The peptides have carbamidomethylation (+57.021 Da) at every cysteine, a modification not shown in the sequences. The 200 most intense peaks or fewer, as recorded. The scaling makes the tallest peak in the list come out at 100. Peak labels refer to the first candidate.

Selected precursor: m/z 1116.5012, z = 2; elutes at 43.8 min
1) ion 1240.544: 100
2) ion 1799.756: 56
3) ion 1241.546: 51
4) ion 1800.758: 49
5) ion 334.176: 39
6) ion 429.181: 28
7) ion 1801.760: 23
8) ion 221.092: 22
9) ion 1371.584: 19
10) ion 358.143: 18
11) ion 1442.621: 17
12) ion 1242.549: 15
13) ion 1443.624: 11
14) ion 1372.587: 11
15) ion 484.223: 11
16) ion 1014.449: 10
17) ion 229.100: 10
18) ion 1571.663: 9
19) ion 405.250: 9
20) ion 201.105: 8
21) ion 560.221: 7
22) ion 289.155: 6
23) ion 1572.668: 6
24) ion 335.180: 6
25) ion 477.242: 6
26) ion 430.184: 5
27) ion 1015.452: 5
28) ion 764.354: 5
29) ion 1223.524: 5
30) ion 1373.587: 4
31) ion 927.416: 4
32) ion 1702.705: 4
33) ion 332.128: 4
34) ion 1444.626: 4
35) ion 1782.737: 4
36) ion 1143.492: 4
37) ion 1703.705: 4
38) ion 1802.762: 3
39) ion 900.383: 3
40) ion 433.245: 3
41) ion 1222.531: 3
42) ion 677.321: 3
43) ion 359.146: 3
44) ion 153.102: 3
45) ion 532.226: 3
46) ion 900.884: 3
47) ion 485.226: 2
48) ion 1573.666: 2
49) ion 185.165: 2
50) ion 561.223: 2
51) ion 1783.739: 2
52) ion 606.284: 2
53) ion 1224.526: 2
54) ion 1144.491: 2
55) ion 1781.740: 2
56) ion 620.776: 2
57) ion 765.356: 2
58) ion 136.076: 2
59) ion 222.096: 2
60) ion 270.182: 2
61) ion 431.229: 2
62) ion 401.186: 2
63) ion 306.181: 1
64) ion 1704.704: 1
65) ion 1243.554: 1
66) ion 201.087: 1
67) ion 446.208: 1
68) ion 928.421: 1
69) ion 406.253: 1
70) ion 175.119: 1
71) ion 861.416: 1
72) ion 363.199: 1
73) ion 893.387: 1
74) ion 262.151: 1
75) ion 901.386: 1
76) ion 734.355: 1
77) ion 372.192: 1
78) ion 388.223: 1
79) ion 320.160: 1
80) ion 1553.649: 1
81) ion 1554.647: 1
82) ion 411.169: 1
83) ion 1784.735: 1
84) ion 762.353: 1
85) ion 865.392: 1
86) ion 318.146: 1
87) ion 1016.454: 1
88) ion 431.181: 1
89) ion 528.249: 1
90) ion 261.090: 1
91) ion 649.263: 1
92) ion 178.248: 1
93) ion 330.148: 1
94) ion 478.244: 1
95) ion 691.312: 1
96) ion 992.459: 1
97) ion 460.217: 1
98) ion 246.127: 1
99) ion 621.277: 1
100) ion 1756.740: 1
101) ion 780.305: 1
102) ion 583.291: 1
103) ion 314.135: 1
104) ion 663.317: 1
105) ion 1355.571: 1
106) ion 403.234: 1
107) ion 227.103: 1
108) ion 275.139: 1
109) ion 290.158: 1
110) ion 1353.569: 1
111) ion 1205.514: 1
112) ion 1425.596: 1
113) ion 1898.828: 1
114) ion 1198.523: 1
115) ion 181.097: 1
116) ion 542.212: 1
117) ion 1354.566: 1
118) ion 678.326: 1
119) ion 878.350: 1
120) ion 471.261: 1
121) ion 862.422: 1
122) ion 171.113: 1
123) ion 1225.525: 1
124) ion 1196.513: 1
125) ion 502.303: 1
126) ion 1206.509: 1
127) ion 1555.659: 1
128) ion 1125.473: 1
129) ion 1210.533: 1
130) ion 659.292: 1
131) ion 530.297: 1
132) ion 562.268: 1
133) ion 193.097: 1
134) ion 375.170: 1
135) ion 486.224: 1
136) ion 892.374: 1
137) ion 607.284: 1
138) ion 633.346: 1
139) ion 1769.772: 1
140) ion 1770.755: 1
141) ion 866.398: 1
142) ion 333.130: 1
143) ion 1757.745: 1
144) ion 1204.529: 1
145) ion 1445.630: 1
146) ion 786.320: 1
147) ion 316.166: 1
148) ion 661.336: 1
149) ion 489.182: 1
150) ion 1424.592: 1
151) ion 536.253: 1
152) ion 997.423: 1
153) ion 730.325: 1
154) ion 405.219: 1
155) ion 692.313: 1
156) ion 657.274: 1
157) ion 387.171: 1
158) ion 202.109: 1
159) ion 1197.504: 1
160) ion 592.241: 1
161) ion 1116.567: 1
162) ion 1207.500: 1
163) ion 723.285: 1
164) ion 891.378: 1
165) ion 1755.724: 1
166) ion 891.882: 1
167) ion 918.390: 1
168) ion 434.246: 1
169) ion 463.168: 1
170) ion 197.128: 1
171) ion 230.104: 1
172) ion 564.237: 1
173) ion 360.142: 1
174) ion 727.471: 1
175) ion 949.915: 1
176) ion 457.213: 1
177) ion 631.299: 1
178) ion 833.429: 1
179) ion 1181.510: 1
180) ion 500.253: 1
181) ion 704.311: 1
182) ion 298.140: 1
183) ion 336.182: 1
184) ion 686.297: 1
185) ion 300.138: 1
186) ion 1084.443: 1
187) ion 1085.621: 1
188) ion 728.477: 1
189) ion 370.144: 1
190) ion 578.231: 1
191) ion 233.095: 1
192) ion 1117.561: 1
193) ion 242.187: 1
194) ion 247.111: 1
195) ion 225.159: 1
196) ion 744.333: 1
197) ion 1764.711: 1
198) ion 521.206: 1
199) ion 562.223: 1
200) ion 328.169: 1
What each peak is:
  175.119 y1 +R
  262.151 y2 +S
  363.199 y3 +T
  477.242 y4 +N
  606.284 y5 +E
  677.321 y6 +A
  764.354 y7 +S
  927.416 y8 +Y
  1014.449 y9 +S
  1143.492 y10 +E
  1240.544 y11 +P
  620.776 y11++
  1371.584 y12 +M
  686.297 y12++
  1442.621 y13 +A
  1571.663 y14 +E
  1702.705 y15 +M
  1799.756 y16 +P
  900.383 y16++
  1898.828 y17 +V
  949.915 y17++
  221.092 b2 +YG
  334.176 b3 +L
  433.245 b4 +V
  530.297 b5 +P
  661.336 b6 +M
  861.416 b8 +EA
  992.459 b9 +M
  460.217 y4-NH3
  997.423 y9-NH3
  1125.473 y10-H2O
  1222.531 y11-H2O
  1223.524 y11-NH3
  1353.569 y12-H2O
  1425.596 y13-NH3
  1553.649 y14-H2O
  1781.740 y16-H2O
  1782.737 y16-NH3
  891.378 y16-H2O++
  316.166 b3-H2O
  193.097 a2
  306.181 a3
  405.250 a4
  502.303 a5
  633.346 a6
  171.113 int(GL)
  197.128 int(VP)
  201.087 int(EA)
  201.105 int(PM-CO)
  227.103 int(PE)
  229.100 int(PM)
  233.095 int(ME-CO)
  261.090 int(ME)
  270.182 int(GLV)
  300.138 int(AMP)
  314.135 int(PES)
  328.169 int(VPM)
  332.128 int(MEA)
  358.143 int(PME)
  429.181 int(PMEA)
  457.213 int(VPME)
  463.168 int(MEAM)
  560.221 int(PMEAM)
  657.274 int(PMEAMP)
  136.076 imm. Y
  202.109 int(PM-CO) isotope
  222.096 b2 isotope
  230.104 int(PM) isotope
  333.130 int(MEA) isotope
  335.180 b3 isotope
  336.182 b3 2nd isotope
  359.146 int(PME) isotope
  406.253 a4 isotope
  430.184 int(PMEA) isotope
  434.246 b4 isotope
  478.244 y4 isotope
  561.223 int(PMEAM) isotope
  562.223 int(PMEAM) 2nd isotope
  607.284 y5 isotope
  621.277 y11++ isotope
  678.326 y6 isotope
  765.356 y7 isotope
  862.422 b8 isotope
  891.882 y16-H2O++ isotope
  900.884 y16++ isotope
  901.386 y16++ 2nd isotope
  928.421 y8 isotope
  1015.452 y9 isotope
  1016.454 y9 2nd isotope
  1144.491 y10 isotope
  1224.526 y11-NH3 isotope
  1225.525 y11-NH3 2nd isotope
  1241.546 y11 isotope
  1242.549 y11 2nd isotope
  1243.554 y11 3rd isotope
  1354.566 y12-H2O isotope
  1355.571 y12-H2O 2nd isotope
  1372.587 y12 isotope
  1373.587 y12 2nd isotope
  1443.624 y13 isotope
  1444.626 y13 2nd isotope
  1445.630 y13 3rd isotope
  1554.647 y14-H2O isotope
  1555.659 y14-H2O 2nd isotope
  1572.668 y14 isotope
  1573.666 y14 2nd isotope
  1703.705 y15 isotope
  1704.704 y15 2nd isotope
  1783.739 y16-NH3 isotope
  1784.735 y16-NH3 2nd isotope
  1800.758 y16 isotope
  1801.760 y16 2nd isotope
  1802.762 y16 3rd isotope
Leading candidate: YGLVPMEAMPESYSAENTSR, 99%
Modified residues: none | Elemental formula: C95H146N24O34S2 | Monoisotopic mass: 2230.9875 Da | Precursor error: +0.2 ppm | Intensity explained: 89% | Cleavages seen: 18 of 19 | Neutral mass: 2230.988 Da

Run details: The analysed material came from Prevotella intermedia ATCC 25611 = DSM 20706. Conditions of this sample: strain: ATCC 25611. Proteolytic enzyme: trypsin. Instrument | Orbitrap Fusion Lumos.